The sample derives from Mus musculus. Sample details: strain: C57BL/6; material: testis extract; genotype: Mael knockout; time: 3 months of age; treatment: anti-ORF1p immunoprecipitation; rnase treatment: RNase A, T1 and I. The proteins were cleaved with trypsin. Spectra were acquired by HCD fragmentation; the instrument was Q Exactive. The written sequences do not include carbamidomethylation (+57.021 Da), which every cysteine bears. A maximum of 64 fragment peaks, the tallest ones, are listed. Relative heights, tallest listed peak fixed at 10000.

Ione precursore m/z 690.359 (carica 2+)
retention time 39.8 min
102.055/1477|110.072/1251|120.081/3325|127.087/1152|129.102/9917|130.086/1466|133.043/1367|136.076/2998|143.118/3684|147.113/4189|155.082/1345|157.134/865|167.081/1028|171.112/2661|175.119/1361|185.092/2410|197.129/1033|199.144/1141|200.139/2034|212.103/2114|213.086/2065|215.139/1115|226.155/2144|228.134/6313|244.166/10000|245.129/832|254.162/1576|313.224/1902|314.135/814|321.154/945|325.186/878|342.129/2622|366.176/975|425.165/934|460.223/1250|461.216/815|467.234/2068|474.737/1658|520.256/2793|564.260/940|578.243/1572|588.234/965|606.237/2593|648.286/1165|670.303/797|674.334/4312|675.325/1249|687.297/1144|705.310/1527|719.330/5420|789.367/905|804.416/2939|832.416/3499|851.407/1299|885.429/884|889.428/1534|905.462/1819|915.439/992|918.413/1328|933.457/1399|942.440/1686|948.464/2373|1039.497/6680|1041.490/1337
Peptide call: GLGLPGPNPSPMSR
How sure: 99%
Chemical formula: C59H98N18O18S
Share of listed intensity explained: 25%
Measured neutral mass: 1378.703 Da
Order taken from the database: G1-L2, P7-N8, P9-S13
Identified fragments:
102.055/1477 [unknown]|110.072/1251 [unknown]|120.081/3325 [unknown]|127.087/1152 [unknown]|129.102/9917 [unknown]|130.086/1466 [unknown]|133.043/1367 [unknown]|136.076/2998 [unknown]|143.118/3684 [a2]|147.113/4189 [unknown]|155.082/1345 [unknown]|157.134/865 [unknown]|167.081/1028 [unknown]|171.112/2661 [b2]|175.119/1361 [y1]|185.092/2410 [unknown]|197.129/1033 [unknown]|199.144/1141 [unknown]|200.139/2034 [a3]|212.103/2114 [unknown]|213.086/2065 [unknown]|215.139/1115 [unknown]|226.155/2144 [unknown]|228.134/6313 [b3]|244.166/10000 [unknown]|245.129/832 [y2-NH3]|254.162/1576 [unknown]|313.224/1902 [unknown]|314.135/814 [unknown]|321.154/945 [unknown]|325.186/878 [GLPG internal]|342.129/2622 [unknown]|366.176/975 [PGPN internal]|425.165/934 [unknown]|460.223/1250 [unknown]|461.216/815 [unknown]|467.234/2068 [unknown]|474.737/1658 [unknown]|520.256/2793 [y10(2+)]|564.260/940 [unknown]|578.243/1572 [unknown]|588.234/965 [unknown]|606.237/2593 [unknown]|648.286/1165 [unknown]|670.303/797 [unknown]|674.334/4312 [y6]|675.325/1249 [unknown]|687.297/1144 [unknown]|705.310/1527 [unknown]|719.330/5420 [unknown]|789.367/905 [unknown]|804.416/2939 [unknown]|832.416/3499 [unknown]|851.407/1299 [unknown]|885.429/884 [y8]|889.428/1534 [unknown]|905.462/1819 [unknown]|915.439/992 [unknown]|918.413/1328 [unknown]|933.457/1399 [unknown]|942.440/1686 [y9]|948.464/2373 [unknown]|1039.497/6680 [y10]|1041.490/1337 [unknown]